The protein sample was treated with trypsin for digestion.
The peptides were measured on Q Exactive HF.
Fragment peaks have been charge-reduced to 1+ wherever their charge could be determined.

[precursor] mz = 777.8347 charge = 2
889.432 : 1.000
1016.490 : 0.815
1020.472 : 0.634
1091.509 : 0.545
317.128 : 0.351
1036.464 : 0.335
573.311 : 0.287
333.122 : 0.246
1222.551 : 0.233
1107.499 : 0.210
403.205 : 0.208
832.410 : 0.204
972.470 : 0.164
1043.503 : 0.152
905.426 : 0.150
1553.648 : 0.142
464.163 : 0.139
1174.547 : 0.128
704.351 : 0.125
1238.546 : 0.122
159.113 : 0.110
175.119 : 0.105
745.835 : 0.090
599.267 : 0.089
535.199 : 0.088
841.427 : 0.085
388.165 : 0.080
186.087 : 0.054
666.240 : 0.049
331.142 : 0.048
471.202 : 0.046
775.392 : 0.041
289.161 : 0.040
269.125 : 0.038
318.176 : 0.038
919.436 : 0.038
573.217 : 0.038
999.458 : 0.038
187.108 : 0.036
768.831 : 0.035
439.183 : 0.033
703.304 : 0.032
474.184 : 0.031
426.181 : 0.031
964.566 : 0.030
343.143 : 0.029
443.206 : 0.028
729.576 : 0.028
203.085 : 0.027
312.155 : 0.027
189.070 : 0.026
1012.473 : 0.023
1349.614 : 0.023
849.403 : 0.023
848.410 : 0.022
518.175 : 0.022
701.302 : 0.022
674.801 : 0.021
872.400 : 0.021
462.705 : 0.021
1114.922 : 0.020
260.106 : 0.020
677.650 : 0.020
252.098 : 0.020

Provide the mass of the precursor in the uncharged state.
Using (m/z − 1.00728) × 2, the mass is 1553.655 Da.

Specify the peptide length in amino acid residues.
Residue count: 15.

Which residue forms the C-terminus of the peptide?
Arginine (R).

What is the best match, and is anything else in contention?
1. MGQM[Oxidation]AMGGAMGINNR (good)
2. M[Oxidation]GQMAMGGAMGINNR (speculative)
These differ only in where the modification sits.

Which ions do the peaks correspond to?
y1 175.119
y2 289.161
y3 403.205
y5 573.311
y6 704.351
y7 775.392
y8 832.410
y9 889.432
y10 1020.472
y11 1091.509
y12 1238.546
b2 189.070
b3 317.128
b4 464.163
b5 535.199
b6 666.240
y9-NH3 872.400
y12-CH4SO 1174.547
b5-CH4SO 471.202
b5-NH3 518.175
p-CH4SO^2 745.835
p-H2O^2 768.831
int(GQ) 186.087
int(AM) 203.085
int(AMG) 260.106
int(GQM[Oxidation]) 333.122

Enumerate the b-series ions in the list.
b2, b3, b4, b5 and b6.

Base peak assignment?
m/z 889.432 corresponds to y9, i.e. the last 9 residues (GGAMGINNR), charge 1+.